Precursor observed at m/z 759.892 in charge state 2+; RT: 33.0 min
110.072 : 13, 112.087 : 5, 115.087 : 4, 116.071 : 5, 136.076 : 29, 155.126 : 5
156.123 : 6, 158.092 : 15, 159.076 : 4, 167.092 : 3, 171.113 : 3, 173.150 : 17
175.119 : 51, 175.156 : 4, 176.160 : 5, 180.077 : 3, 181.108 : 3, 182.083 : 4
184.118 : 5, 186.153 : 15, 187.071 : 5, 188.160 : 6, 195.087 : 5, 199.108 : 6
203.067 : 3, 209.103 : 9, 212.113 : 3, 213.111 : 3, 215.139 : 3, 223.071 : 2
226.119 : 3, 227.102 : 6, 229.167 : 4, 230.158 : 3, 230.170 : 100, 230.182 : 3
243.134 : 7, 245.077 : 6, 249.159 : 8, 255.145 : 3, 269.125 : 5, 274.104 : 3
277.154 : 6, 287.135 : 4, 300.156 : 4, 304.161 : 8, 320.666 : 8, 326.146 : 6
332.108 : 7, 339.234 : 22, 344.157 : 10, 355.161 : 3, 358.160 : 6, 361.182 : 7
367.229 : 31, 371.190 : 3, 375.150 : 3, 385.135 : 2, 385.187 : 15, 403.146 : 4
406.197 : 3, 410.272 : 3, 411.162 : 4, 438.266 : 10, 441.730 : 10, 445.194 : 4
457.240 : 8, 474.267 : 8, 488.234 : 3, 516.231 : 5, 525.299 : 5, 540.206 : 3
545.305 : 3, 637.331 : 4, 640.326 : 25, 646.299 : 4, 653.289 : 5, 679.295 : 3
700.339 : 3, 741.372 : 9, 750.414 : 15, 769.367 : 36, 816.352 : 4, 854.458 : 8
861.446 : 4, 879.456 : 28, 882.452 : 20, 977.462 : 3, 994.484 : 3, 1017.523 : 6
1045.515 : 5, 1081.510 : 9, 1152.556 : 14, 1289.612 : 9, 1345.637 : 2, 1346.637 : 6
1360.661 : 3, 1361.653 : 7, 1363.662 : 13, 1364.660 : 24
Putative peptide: (+229.16)-HASDELYLGER
Confidence: 0.70
Alternative assignments: (+229.16)-HASDEIYLGER (0.30)
Measured neutral mass: 1517.769 Da
Fragment ions (top candidate): 175.119 is y1, 304.161 is y2, 361.182 is y3, 474.267 is y4, 637.331 is y5, 750.414 is y6, 879.456 is y7, 994.484 is y8, 1081.510 is y9, 1152.556 is y10, 367.229 is b1, 438.266 is b2, 525.299 is b3, 640.326 is b4, 769.367 is b5, 385.187 is b5 2+, 882.452 is b6, 441.730 is b6 2+, 1045.515 is b7, 158.092 is y1-NH3, 287.135 is y2-NH3, 344.157 is y3-NH3, 457.240 is y4-NH3, 861.446 is y7-H2O, 977.462 is y8-NH3, 339.234 is a1, 410.272 is a2, 741.372 is a5, 854.458 is a6, 1017.523 is a7, 159.076 is int. AS, 171.113 is int. LG, 187.071 is int. GE, 203.067 is int. SD, 215.139 is int. EL-CO, 243.134 is int. EL, 245.077 is int. DE, 249.159 is int. LY-CO, 274.104 is int. ASD, 277.154 is int. LY, 300.156 is int. LGE, 332.108 is int. SDE, 358.160 is int. DEL, 403.146 is int. ASDE, 406.197 is int. ELY, 445.194 is int. SDEL, 110.072 is H immonium, 112.087 is R-NH3 immonium, 136.076 is Y immonium, 230.170 is cleaved tag

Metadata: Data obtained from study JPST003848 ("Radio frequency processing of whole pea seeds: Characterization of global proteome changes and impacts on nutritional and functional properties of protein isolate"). The sample analysed here came from Lathyrus oleraceus subsp. oleraceus. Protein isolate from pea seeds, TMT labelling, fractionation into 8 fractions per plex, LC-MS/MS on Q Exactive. Recorded for this sample: material: seed protein isolate. The peptides come from proteins digested with trypsin. Instrument: Q Exactive, HCD.